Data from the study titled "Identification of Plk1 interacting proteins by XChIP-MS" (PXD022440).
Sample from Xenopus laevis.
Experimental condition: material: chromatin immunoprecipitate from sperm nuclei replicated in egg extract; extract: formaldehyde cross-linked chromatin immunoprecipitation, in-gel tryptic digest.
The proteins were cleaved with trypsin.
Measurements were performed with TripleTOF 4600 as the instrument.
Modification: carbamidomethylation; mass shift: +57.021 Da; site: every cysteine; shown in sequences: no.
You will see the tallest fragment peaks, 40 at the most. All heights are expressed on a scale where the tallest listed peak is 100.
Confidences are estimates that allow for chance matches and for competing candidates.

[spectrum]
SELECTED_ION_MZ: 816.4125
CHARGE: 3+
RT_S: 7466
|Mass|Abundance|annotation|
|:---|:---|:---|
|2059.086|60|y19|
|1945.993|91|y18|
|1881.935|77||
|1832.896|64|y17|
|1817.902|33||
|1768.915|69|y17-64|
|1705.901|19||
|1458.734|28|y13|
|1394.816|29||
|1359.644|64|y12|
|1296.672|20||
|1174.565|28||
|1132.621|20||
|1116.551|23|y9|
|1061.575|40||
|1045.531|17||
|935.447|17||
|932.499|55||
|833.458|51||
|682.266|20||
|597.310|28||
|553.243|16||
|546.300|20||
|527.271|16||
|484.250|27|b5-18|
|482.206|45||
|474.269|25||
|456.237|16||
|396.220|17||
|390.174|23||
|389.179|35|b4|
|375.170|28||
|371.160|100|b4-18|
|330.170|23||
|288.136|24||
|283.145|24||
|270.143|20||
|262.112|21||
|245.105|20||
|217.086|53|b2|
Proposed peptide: TDATILGGM(ox)IVSVGDKYIDM(ox)STK
Estimated probability: 90%
Lower-ranked matches: none in contention
Chemical formula: C104H175N25O38S2 | Mass error: +7.6 ppm | Share of listed intensity explained: 44% | Backbone bonds with an ion: 7 of 22 | Observed mass: 2446.216 Da | Stretches of unproven order: T1-D2, A3-T4, G7-I10, S12-G14, D15-K23